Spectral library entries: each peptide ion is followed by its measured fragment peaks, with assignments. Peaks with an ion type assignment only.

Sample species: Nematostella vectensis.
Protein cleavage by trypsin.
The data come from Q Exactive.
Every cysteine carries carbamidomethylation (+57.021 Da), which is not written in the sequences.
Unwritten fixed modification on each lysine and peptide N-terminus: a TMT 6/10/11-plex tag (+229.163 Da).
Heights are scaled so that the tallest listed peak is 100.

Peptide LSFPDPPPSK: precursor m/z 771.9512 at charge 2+
• 213.086 2.7 (int(PD))
• 230.169 50.8 (cleaved tag)
• 315.258 11.6 (a1)
• 343.253 22.2 (b1)
• 376.274 13.5 (y1)
• 377.735 5.7 (y5++)
• 412.275 3.3 (b2-H2O)
• 430.285 25.7 (b2)
• 549.357 13.5 (a3)
• 559.342 5.1 (b3-H2O)
• 560.358 22.2 (y3)
• 577.352 19.7 (b3)
• 657.411 35.6 (y4)
• 754.462 100.0 (y5)
• 789.430 65.5 (b5)
• 966.539 3.2 (y7)
P(correct): 99%

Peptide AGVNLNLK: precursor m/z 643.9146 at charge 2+
• 228.134 2.9 (int(NL))
• 230.169 100.0 (cleaved tag)
• 273.211 17.0 (a1)
• 301.206 21.5 (b1)
• 330.233 2.8 (a2)
• 358.227 23.0 (b2)
• 376.275 40.0 (y1)
• 429.301 17.5 (a3)
• 457.296 20.3 (b3)
• 489.358 17.4 (y2)
• 543.341 2.8 (a4)
• 571.338 29.1 (b4)
• 586.376 2.8 (y3-NH3)
• 603.401 22.8 (y3)
• 634.907 6.4 (p-H2O++)
• 635.398 23.3 (p-NH3++)
• 656.426 8.2 (a5)
• 684.422 15.4 (b5)
• 716.485 13.7 (y4)
• 770.471 4.3 (a6)
• 798.464 31.4 (b6)
• 813.500 4.0 (y5-NH3)
• 830.527 20.5 (y5)
• 883.555 5.5 (a7)
• 911.549 16.6 (b7)
• 986.617 19.7 (y7)
P(correct): 99%

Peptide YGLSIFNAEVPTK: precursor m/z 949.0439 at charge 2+
• 120.080 21.0 (immonium F)
• 136.075 10.5 (immonium Y)
• 230.169 100.0 (cleaved tag)
• 365.237 5.2 (a1)
• 376.274 36.4 (y1)
• 393.232 15.7 (b1)
• 450.254 12.8 (b2)
• 535.340 6.6 (a3)
• 563.335 13.2 (b3)
• 574.373 79.0 (y3)
• 650.367 25.1 (b4)
• 673.440 13.3 (y4)
• 735.455 4.9 (a5)
• 763.452 13.5 (b5)
• 910.512 6.0 (b6)
• 987.558 4.8 (y7)
• 1024.563 8.9 (b7)
• 1095.591 7.0 (b8)
• 1134.624 6.5 (y8)
• 1224.637 17.7 (b9)
• 1323.699 7.3 (b10)
P(correct): 99%